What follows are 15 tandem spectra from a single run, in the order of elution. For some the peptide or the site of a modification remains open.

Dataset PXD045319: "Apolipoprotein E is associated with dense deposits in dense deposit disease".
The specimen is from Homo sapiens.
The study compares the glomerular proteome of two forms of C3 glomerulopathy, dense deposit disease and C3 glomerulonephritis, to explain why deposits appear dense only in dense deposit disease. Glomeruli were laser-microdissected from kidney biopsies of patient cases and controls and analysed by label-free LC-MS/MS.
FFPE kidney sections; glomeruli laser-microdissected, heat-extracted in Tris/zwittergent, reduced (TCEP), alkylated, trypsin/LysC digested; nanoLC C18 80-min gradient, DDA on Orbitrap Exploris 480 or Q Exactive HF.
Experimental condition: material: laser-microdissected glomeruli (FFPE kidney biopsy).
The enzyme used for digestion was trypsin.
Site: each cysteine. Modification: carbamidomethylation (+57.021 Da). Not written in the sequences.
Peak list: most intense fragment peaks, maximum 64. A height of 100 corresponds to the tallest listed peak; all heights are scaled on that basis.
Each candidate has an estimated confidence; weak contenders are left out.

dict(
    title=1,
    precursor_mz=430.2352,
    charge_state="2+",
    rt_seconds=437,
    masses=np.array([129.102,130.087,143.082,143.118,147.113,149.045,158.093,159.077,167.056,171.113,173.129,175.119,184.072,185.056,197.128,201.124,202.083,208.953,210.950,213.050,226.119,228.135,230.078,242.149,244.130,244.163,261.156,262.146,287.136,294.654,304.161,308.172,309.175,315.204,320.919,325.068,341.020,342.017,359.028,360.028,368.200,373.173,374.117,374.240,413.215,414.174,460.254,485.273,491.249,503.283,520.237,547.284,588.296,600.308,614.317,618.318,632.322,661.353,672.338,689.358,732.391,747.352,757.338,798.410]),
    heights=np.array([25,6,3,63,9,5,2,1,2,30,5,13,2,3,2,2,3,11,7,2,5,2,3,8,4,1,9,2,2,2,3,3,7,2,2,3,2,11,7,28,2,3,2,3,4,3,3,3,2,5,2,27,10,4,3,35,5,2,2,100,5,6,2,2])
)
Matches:
1. AVAASK[Formyl]ER (confidence 90%)
Modifications: formylation on K6
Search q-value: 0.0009
Neutral mass: 858.456 Da
Order taken from the database: A1-V2
Peak annotations:
143.082  internal AA
143.118  a2
158.093  y1-NH3
159.077  internal AS
171.113  b2
175.119  y1
226.119  internal SK[Formyl]-H2O
242.149  b3
244.130  internal SK[Formyl]
287.136  y2-NH3
304.161  y2
373.173  internal SK[Formyl]E
460.254  y3
547.284  y4
600.308  y5-H2O
618.318  y5
672.338  y6-NH3
689.358  y6

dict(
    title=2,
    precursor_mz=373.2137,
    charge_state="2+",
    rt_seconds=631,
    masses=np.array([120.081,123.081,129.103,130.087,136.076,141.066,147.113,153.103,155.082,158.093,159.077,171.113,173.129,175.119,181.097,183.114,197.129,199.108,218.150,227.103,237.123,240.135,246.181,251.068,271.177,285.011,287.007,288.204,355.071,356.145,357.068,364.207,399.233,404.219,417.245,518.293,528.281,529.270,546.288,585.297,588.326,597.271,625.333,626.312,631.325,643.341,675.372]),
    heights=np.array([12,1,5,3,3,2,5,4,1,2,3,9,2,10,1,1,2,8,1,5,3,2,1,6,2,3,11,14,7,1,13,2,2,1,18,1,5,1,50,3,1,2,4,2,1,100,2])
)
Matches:
1. KAAAGEAK (confidence 98%)
Modifications: none
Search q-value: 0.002
Species: Homo sapiens
Neutral mass: 744.413 Da
Order taken from the database: K1-A2
Peak annotations:
129.103  y1-H2O
130.087  y1-NH3
147.113  y1
183.114  b2-NH3
218.150  y2
271.177  b3
364.207  precursor-H2O++
399.233  b5
404.219  y4
528.281  b6
529.270  y6-NH3
546.288  y6

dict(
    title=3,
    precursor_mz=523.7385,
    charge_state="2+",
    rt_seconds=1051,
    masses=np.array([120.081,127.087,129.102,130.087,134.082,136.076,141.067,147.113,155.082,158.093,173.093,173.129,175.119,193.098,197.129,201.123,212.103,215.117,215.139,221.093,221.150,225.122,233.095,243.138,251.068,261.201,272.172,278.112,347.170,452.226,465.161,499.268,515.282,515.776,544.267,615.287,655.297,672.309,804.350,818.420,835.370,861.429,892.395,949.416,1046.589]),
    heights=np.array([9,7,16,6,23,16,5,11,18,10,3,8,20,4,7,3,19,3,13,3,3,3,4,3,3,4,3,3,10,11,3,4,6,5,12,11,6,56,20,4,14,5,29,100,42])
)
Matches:
1. PGGYGYGYGR (confidence 99%)
Modifications: none
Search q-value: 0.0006
Species: Homo sapiens
Neutral mass: 1045.462 Da
Order taken from the database: G7-G9
Peak annotations:
127.087  a2
136.076  imm(Y)
155.082  b2
158.093  y1-NH3
175.119  y1
193.098  internal GY-CO
212.103  b3
221.093  internal GY
278.112  internal GGY
452.226  y4
615.287  y5
672.309  y6
835.370  y7
892.395  y8
949.416  y9

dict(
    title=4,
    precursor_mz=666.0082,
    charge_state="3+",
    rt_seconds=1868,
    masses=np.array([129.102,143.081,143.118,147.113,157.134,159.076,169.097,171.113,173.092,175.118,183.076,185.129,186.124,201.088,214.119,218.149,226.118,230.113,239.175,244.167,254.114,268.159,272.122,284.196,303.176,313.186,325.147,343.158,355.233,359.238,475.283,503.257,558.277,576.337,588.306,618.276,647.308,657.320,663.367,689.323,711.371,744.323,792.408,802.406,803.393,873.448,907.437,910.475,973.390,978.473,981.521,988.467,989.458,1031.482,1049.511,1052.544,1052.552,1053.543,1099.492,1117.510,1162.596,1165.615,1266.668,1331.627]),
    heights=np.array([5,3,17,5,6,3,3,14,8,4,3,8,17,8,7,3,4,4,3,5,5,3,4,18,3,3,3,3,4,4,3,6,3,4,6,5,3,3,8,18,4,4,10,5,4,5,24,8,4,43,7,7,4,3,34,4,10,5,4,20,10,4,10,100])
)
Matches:
1. Q[Deamidated]AAASATQTIAAAQHAASTPK (confidence 95%)
Modifications: deamidation on Q1
Species: Homo sapiens
Neutral mass: 1995.003 Da
Order taken from the database: Q1-A2, S5-Q8, A13-Q14, H15-T19
Peak annotations:
129.102  y1-H2O
147.113  y1
173.092  a2
183.076  b2-H2O
201.088  b2
244.167  y2
254.114  b3-H2O
272.122  b3
325.147  b4-H2O
343.158  b4
711.371  y7
910.475  y9
981.521  y10
1052.552  y11
1165.615  y12
1266.668  y13

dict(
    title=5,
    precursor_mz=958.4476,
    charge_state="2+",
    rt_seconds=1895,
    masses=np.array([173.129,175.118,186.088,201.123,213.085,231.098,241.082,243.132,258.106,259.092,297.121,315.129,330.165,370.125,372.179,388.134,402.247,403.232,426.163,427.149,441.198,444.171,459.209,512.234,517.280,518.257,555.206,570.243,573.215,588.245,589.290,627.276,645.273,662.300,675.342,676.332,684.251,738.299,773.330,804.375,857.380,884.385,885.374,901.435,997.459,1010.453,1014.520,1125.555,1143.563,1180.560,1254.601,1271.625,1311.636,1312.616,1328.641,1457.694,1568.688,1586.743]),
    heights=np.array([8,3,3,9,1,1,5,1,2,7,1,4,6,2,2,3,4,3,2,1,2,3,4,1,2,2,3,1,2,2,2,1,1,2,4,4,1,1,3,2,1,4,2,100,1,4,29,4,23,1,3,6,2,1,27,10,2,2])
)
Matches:
1. SLEEEGQELPQSADVQ[Deamidated]R (confidence 90%)
2. SLEEEGQELPQ[Deamidated]SADVQR (confidence 5%)
Modifications: deamidation on Q16
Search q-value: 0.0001
Species: Homo sapiens
Neutral mass: 1914.881 Da
Order taken from the database: S1-L2, V15-Q16
Peak annotations (best match):
173.129  a2
175.118  y1
186.088  internal GQ
201.123  b2
231.098  internal EE-CO
241.082  internal EE-H2O
243.132  internal LE
258.106  internal QE
259.092  internal EE
297.121  internal EGQ-H2O
315.129  internal EGQ
330.165  b3
370.125  internal EEE-H2O
372.179  internal LEE
388.134  internal EEE
403.232  y3
441.198  b4-H2O
444.171  internal EEGQ
459.209  b4
518.257  y4
570.243  b5-H2O
588.245  b5
589.290  y5
645.273  b6
676.332  y6
773.330  b7
804.375  y7
901.435  y8
997.459  b9-H2O
1014.520  y9
1125.555  y10-H2O
1143.563  y10
1254.601  y11-NH3
1271.625  y11
1311.636  y12-NH3
1328.641  y12
1457.694  y13
1586.743  y14

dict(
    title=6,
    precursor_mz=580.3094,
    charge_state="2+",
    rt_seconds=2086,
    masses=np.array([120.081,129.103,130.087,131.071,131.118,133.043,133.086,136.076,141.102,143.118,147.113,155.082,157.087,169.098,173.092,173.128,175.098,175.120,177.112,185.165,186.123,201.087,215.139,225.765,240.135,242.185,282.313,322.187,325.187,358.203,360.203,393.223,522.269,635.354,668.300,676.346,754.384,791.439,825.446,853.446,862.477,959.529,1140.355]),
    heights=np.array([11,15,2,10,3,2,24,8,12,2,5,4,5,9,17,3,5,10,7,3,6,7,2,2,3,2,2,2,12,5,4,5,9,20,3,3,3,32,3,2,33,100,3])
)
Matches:
1. AEPAK[Formyl]IEAFR (confidence 90%)
Modifications: formylation on K5
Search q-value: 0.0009
Species: Homo sapiens
Neutral mass: 1158.604 Da
Order taken from the database: A1-E2
Peak annotations:
120.081  imm(F)
141.102  internal PA-CO
169.098  internal PA
173.092  a2
175.120  y1
201.087  b2
322.187  y2
325.187  internal PAK[Formyl]
393.223  y3
522.269  y4
635.354  y5
791.439  y6
862.477  y7
959.529  y8

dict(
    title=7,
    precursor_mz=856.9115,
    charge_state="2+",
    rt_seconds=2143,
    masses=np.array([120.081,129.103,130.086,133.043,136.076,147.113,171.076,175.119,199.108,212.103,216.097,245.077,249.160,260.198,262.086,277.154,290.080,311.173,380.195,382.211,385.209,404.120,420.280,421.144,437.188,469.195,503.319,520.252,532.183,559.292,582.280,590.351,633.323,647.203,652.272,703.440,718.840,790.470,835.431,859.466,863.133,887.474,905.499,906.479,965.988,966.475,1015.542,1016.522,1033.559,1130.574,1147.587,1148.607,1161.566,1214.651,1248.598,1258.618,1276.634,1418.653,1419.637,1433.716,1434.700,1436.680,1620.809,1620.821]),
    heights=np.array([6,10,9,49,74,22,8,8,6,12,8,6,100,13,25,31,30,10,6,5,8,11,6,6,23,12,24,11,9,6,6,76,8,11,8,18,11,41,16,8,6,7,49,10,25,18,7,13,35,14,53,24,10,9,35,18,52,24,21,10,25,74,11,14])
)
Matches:
1. YICENQDSISSK[Formyl]LK (confidence 85%)
2. other (confidence 15%)
Modifications: formylation on K12
Species: Homo sapiens
Neutral mass: 1711.808 Da
Order taken from the database: Y1-I2, S11-K12
Peak annotations:
129.103  y1-H2O
130.086  y1-NH3
133.043  imm(C(cam))
136.076  imm(Y)
147.113  y1
249.160  a2
260.198  y2
262.086  internal CE-CO
277.154  b2
290.080  internal CE
437.188  b3
503.319  y4
532.183  internal CENQ
590.351  y5
703.440  y6
718.840  y12++
790.470  y7
887.474  y8-H2O
905.499  y8
1015.542  y9-H2O
1016.522  y9-NH3
1033.559  y9
1130.574  y10-NH3
1147.587  y10
1258.618  y11-H2O
1276.634  y11
1418.653  y12-H2O
1419.637  y12-NH3
1436.680  y12

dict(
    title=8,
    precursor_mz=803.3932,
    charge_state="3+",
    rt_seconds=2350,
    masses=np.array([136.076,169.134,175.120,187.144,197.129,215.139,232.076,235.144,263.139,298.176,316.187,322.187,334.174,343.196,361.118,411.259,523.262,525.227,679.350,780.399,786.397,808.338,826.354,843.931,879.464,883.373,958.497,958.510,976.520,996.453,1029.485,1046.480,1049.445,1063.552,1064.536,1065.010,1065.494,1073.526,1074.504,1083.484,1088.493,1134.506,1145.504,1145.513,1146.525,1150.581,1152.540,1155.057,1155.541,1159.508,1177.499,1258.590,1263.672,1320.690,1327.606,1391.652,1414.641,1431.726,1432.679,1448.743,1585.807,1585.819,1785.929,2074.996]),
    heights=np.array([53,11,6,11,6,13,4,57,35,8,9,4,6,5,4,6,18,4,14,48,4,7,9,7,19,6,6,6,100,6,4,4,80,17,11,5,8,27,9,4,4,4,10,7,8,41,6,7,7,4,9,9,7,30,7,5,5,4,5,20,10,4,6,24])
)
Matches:
1. VYACEVTHQGLSSPVTK[Formyl]SFNR (confidence 90%)
Modifications: formylation on K17
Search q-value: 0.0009
Neutral mass: 2407.158 Da
Order taken from the database: C4-E5, S18-N20
Peak annotations:
136.076  imm(Y)
169.134  internal PV-CO
175.120  y1
197.129  internal PV
232.076  internal AC
235.144  a2
263.139  b2
298.176  internal PVT
334.174  b3
361.118  internal ACE
523.262  y4
679.350  y5
780.399  y6
843.931  y15++
879.464  y7
958.510  y8-H2O
976.520  y8
1029.485  y18-NH3++
1063.552  y9
1065.010  y19-NH3++
1073.526  y19++
1088.493  b9
1145.504  b10
1146.525  y20-NH3++
1150.581  y10
1155.057  y20++
1258.590  b11
1263.672  y11
1320.690  y12
1327.606  b12-H2O
1414.641  b13-H2O
1431.726  y13-NH3
1448.743  y13
1585.807  y14
1785.929  y16
2074.996  y18

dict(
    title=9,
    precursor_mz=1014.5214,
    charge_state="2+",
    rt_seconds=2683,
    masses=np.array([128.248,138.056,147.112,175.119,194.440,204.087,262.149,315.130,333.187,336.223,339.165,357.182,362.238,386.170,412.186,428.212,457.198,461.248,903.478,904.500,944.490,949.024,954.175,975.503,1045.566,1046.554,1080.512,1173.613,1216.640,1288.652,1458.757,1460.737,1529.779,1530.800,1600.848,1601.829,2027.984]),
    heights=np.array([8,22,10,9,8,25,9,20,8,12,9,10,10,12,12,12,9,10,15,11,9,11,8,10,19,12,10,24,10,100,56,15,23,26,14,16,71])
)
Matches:
1. LNEAAAGLN[Deamidated]QAATELVQASR (confidence 95%)
Modifications: deamidation on N9
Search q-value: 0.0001
Species: Homo sapiens
Neutral mass: 2027.028 Da
Order taken from the database: L1-E3, G7-L8, T13-V16
Peak annotations:
175.119  y1
262.149  y2
315.130  internal NEA
333.187  y3
339.165  b3-H2O
357.182  b3
386.170  internal NEAA
428.212  b4
461.248  y4
903.478  y8
1045.566  y10
1173.613  y11
1288.652  y12
1458.757  y14
1529.779  y15
1600.848  y16

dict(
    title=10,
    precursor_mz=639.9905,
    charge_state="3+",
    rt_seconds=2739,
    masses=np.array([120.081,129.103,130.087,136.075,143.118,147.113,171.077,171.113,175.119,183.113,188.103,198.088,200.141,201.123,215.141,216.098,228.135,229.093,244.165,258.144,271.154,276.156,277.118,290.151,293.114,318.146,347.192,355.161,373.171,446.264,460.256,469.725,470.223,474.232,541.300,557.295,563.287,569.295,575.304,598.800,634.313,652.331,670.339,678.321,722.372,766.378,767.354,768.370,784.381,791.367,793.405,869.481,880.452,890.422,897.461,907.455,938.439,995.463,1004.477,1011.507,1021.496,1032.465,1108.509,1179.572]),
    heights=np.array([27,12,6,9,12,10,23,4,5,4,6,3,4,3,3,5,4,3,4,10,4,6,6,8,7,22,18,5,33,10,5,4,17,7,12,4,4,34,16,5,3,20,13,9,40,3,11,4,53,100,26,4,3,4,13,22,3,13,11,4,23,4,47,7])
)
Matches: not identified
Neutral mass: 1916.950 Da

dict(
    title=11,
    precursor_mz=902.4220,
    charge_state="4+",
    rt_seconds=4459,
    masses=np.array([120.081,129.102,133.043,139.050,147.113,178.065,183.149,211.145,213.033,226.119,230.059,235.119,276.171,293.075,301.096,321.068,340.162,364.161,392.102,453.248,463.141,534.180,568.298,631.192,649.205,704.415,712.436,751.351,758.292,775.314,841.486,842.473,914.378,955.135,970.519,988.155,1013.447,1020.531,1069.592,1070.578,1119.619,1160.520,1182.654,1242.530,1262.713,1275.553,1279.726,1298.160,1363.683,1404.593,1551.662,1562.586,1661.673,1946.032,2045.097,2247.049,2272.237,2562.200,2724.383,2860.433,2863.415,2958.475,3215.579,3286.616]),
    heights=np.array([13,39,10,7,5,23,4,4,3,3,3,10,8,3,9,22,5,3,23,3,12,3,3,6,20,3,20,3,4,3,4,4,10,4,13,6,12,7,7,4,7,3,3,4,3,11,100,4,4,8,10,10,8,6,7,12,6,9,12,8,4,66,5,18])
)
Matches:
1. CCAAADPHECYAK[Formyl]VFDEFKPLVEEPQNLIK (confidence 85%)
2. other (confidence 15%)
Modifications: formylation on K13
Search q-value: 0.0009
Species: Homo sapiens
Neutral mass: 3605.659 Da
Order taken from the database: P7-H8, C10-Y11, A12-K13, F15-D16, E17-F18, P20-L21, P25-I29
Peak annotations:
120.081  imm(F)
129.102  y1-H2O
133.043  a1
147.113  y1
183.149  internal PL-CO
211.145  internal PL
226.119  internal PQ
235.119  internal PH
276.171  internal FK
293.075  a2
321.068  b2
340.162  internal PQN
364.161  internal PHE
392.102  b3
453.248  internal PQNL
463.141  b4
534.180  b5
568.298  internal PLVEE
631.192  b6-H2O
649.205  b6
704.415  y12++
712.436  y6
758.292  internal PHECYA
841.486  y7
842.473  y14++
970.519  y8
1069.592  y9
1262.713  y11-NH3
1279.726  y11
1298.160  y21++
1551.662  b26-H2O++
1562.586  b13
1661.673  b14
1946.032  y16
2045.097  y17
2272.237  y19
2724.383  y22
2958.475  y24
3215.579  y27
3286.616  y28

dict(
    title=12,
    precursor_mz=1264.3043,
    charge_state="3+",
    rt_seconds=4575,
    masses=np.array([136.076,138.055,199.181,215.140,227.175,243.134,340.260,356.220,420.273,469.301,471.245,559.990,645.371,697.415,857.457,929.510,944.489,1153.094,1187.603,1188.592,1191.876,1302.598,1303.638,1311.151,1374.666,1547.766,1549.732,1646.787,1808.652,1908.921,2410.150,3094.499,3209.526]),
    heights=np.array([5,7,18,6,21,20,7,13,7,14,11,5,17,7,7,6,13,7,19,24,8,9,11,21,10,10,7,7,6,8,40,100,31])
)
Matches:
1. LILELDPTFEPIPTHMNALGSQAN[Deamidated]GSVSPDSVGGGLR (confidence 70%)
2. LILELDPTFEPIPTHMN[Deamidated]ALGSQANGSVSPDSVGGGLR (confidence 10%)
3. LILELDPTFEPIPTHMNALGSQ[Deamidated]ANGSVSPDSVGGGLR (confidence 5%)
4. other (confidence 15%)
Species: Homo sapiens
Neutral mass: 3789.891 Da
Peak annotations (best match):
199.181  a2
215.140  internal LE-CO
227.175  b2
243.134  internal LE
340.260  b3
356.220  internal ILE
469.301  b4
471.245  internal LELD
645.371  y7
697.415  b6
857.457  y9
944.489  y10
1187.603  y13
1374.666  b26++
1547.766  y31++
2410.150  y25
3094.499  y31
3209.526  y32

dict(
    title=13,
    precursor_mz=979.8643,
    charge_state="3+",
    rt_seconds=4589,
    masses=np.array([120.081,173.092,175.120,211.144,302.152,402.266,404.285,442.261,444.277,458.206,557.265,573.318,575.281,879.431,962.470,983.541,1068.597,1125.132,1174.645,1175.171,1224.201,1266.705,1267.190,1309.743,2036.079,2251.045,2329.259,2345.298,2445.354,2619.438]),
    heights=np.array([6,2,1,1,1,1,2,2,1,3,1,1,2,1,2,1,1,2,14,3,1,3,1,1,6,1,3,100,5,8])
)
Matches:
1. AVMREDLFIVSKVWPTFFERPLVR via the M+2 peak (confidence 60%)
2. other (confidence 40%)
Neutral mass: 2936.571 Da (M+2 peak)
Peak annotations:
120.081  imm(F)
175.120  y1
302.152  b3
962.470  b8
1174.645  b10
1175.171  y19++

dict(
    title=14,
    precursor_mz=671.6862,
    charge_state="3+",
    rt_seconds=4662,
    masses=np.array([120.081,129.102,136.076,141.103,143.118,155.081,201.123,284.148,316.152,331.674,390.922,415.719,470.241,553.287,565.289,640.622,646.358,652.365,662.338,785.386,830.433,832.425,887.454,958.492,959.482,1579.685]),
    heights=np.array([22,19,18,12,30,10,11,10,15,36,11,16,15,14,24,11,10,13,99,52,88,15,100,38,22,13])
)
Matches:
1. LDSSHKRDIEGMGVPEIK via the M+2 peak (confidence 50%)
2. other (confidence 50%)
Neutral mass: 2012.037 Da (M+2 peak)
Peak annotations:
129.102  y1-H2O
201.123  a2
316.152  b3
415.719  y8++
470.241  b8++
830.433  y8
959.482  y9

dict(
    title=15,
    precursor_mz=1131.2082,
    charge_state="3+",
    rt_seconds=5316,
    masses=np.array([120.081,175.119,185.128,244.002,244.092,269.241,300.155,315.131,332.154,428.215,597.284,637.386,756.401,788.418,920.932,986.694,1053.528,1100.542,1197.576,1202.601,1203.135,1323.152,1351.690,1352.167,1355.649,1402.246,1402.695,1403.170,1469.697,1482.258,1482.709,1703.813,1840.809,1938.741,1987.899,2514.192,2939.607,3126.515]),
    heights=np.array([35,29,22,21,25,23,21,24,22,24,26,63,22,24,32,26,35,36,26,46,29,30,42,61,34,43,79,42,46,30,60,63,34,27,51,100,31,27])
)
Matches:
1. LADQCTGLQ[Deamidated]GFLVFHSFGGGTGSGFTSLLMER (confidence 80%)
2. other (confidence 20%)
Neutral mass: 3390.603 Da
Peak annotations:
120.081  imm(F)
175.119  y1
185.128  b2
244.092  internal DQ
300.155  b3
315.131  internal ADQ
428.215  b4
920.932  y18++
1053.528  y9
1100.542  y21++
1197.576  y11
1202.601  y23++
1352.167  y26++
1355.649  y13
1402.695  y27++
1469.697  y15
1482.709  y28++
1703.813  y17
1987.899  y19